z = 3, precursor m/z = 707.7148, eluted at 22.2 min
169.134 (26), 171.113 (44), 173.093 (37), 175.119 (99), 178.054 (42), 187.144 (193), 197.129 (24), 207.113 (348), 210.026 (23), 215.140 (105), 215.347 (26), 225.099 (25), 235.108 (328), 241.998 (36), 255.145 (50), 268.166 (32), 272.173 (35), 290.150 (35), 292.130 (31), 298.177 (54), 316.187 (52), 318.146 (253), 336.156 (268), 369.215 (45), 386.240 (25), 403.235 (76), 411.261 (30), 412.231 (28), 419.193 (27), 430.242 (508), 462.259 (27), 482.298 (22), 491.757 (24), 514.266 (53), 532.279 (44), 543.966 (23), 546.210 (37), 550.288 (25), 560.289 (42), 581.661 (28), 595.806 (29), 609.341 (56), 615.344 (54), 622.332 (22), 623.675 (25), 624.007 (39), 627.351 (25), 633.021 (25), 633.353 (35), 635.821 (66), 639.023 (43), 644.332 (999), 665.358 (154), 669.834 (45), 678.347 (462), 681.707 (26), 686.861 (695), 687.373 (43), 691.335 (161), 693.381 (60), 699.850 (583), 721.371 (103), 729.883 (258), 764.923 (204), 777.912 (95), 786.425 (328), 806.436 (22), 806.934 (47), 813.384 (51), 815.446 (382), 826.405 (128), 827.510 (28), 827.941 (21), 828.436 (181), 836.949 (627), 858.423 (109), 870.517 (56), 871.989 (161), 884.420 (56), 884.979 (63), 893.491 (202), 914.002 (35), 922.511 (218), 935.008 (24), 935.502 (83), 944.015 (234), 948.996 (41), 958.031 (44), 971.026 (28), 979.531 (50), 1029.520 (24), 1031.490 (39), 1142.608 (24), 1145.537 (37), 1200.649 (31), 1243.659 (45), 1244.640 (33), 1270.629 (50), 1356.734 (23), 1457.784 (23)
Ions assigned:
175.119 y1 +R
272.173 y2 +P
430.242 y4 +AS
826.405 y8
491.757 y9^2 +R
560.289 y10^2 +H
595.806 y11^2 +A
644.332 y12^2 +P
729.883 y13^2 +K[Carbamyl]
786.425 y14^2 +L
836.949 y15^2 +T
893.491 y16^2 +L
944.015 y17^2 +T
979.531 y18^2 +A
235.108 b2 +YA
336.156 b3 +T
550.288 b5 +LT
255.145 y2-17
412.231 y4-18
1270.629 y12-17
635.821 y12-17^2
721.371 y13-17^2
777.912 y14-17^2
827.941 y15-18^2
828.436 y15-17^2
884.979 y16-17^2
935.008 y17-18^2
935.502 y17-17^2
971.026 y18-17^2
318.146 b3-18
532.279 b5-18
207.113 a2
173.093 internal AT
187.144 internal TL-28
197.129 internal TL-18
215.140 internal TL
298.177 internal TLT-18
316.187 internal TLT
386.240 internal TLK[Carbamyl]
462.259 internal PAHR
Rank 1: YATLTLK[Carbamyl]PAHRPSPDASPR - 0.90
Calculated mass: 2120.1127 Da; Protein match: DUF1015 domain-containing protein (NITINOP_3382, A0A0S4KVC5); Protein positions: 331-349; Measured neutral mass: 2120.123 Da

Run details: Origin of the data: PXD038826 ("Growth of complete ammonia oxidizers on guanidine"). The sample analysed here came from Candidatus Nitrospira inopinata. Protein digestion was performed with trypsin. How were the spectra acquired? On Q Exactive HF, using HCD.